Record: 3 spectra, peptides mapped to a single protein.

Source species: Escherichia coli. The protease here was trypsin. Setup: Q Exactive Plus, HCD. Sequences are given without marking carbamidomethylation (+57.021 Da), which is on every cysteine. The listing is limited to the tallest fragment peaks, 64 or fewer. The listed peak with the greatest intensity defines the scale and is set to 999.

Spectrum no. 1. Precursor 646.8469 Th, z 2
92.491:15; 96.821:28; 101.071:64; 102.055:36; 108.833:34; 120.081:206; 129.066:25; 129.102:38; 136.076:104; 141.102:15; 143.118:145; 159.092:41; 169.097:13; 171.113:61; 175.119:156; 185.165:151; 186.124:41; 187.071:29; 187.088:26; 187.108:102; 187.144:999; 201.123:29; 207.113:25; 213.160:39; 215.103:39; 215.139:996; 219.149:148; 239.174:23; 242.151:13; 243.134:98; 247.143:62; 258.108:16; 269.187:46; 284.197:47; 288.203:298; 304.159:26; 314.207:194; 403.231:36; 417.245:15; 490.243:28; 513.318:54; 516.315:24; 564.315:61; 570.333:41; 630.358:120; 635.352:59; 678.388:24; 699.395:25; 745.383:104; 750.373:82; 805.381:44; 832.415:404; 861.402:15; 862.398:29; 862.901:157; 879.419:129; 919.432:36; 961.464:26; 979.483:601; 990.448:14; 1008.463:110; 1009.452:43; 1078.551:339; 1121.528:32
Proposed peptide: TLVFSDNLDLR
Posterior probability: 0.99
Competing matches: nothing close
Fragment matches:
120.081: imm. F
175.119: y1
185.165: internal LV-CO
187.144: a2
213.160: internal LV
215.139: b2
219.149: internal VF-CO
247.143: internal VF
288.203: y2
314.207: b3
403.231: y3
490.243: y8^2+
516.315: y4
630.358: y5
745.383: y6
832.415: y7
979.483: y8
1078.551: y9

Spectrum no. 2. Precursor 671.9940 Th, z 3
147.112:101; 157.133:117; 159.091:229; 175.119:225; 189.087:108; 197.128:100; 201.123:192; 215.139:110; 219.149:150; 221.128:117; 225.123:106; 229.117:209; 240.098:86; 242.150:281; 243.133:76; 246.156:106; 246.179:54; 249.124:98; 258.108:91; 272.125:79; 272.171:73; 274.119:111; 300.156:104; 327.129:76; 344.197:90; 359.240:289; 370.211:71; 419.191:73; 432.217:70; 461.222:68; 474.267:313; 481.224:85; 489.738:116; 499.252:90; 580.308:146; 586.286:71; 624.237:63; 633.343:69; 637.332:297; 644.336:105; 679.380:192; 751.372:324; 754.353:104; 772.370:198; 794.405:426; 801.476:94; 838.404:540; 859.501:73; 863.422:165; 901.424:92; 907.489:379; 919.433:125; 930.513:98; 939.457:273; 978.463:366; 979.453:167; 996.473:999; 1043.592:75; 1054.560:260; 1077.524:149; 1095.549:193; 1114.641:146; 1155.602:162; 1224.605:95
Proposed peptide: LQQESWFVGTSNYDLAR
Posterior probability: 0.99
Competing matches: nothing close
Fragment matches:
159.091: imm. W
175.119: y1
201.123: internal DL-CO
225.123: b2-NH3
229.117: internal DL
240.098: internal QE-H2O
242.150: b2
246.156: y2
258.108: internal QE
274.119: internal SW
300.156: internal DLA
359.240: y3
370.211: b3
461.222: y8-H2O^2+
474.267: y4
489.738: y9-H2O^2+
499.252: b4
586.286: b5
637.332: y5
751.372: y6
754.353: b6-H2O
772.370: b6
838.404: y7
901.424: b7-H2O
919.433: b7
939.457: y8
978.463: y9-H2O
979.453: y9-NH3
996.473: y9
1077.524: y10-H2O
1095.549: y10
1224.605: y11-H2O
Likely interfering peptide: TSTFLDVYIER, 2+, precursor 672.35. Ions: b2 189.087, y4 580.308, y5 679.380, y6 794.405, y7 907.489, y8 1054.560, y9 1155.602

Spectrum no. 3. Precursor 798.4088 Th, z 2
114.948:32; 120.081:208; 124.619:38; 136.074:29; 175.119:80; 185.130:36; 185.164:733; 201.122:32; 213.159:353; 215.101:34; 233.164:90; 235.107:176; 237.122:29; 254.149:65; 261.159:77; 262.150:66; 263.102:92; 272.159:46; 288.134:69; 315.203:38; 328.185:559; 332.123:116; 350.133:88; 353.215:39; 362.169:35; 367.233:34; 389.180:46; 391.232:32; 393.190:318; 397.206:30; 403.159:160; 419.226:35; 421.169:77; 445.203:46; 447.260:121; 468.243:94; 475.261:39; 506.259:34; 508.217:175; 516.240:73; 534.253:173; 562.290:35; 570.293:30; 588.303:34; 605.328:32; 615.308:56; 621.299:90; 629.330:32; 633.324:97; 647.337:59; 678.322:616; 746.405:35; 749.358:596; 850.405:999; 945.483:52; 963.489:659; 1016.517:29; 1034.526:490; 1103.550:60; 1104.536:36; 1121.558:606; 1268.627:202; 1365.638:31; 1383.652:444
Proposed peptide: LVDFSALTAGLDMSR
Posterior probability: 0.99
Competing matches: nothing close
Fragment matches:
120.081: imm. F
175.119: y1
185.130: internal AL
185.164: a2
213.159: b2
215.101: internal VD
235.107: internal FS
254.149: internal SAL-H2O
262.150: y2
263.102: internal DF
272.159: internal SAL
328.185: b3
332.123: internal DFS-H2O
350.133: internal DFS
362.169: internal VDF
393.190: y3
419.226: internal FSAL
421.169: internal DFSA
508.217: y4
562.290: b5
605.328: a6
615.308: b6-H2O
621.299: y5
633.324: b6
678.322: y6
746.405: b7
749.358: y7
850.405: y8
945.483: y9-H2O
963.489: y9
1016.517: y10-H2O
1034.526: y10
1103.550: y11-H2O
1104.536: y11-NH3
1121.558: y11
1268.627: y12
1365.638: y13-H2O
1383.652: y13

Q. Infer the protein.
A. Nicotinate phosphoribosyltransferase (pncB, Q8XDE8).

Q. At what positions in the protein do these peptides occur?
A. LVDFSALTAGLDMSR (154-168), LQQESWFVGTSNYDLAR (192-208), TLVFSDNLDLR (309-319).

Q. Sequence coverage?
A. The sequence coverage is 43 of 400 residues, equal to 11%.